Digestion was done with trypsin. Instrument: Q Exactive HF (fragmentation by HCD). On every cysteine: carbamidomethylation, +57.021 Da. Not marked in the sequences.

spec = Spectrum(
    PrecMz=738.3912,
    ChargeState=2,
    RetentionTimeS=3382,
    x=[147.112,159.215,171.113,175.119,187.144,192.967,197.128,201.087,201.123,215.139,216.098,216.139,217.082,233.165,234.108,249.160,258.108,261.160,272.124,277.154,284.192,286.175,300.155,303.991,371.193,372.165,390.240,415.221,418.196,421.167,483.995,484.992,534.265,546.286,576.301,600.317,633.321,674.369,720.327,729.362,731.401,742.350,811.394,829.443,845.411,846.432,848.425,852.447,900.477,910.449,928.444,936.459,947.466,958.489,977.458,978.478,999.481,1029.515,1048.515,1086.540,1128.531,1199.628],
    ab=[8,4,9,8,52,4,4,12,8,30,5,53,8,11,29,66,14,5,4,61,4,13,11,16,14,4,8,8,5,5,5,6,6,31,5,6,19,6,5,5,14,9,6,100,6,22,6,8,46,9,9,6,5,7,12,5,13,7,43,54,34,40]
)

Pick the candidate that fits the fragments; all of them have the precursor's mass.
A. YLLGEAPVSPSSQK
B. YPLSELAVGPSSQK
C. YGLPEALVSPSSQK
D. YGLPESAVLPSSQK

YLLGEAPVSPSSQK, listed as A.

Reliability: 0.99
Labelled peaks: y1 = 147.112, y5 = 546.286, y6 = 633.321, y8 = 829.443, y8²⁺ = 415.221, y9 = 900.477, y10 = 1029.515, y11 = 1086.540, y12 = 1199.628, y12²⁺ = 600.317, b2 = 277.154, b3 = 390.240, b5 = 576.301, a2 = 249.160, LG internal = 171.113, PV internal = 197.128, EA internal = 201.087, SQ internal = 216.098, GEA internal = 258.108, SPS internal = 272.124, LGE internal = 300.155, LGEA internal = 371.193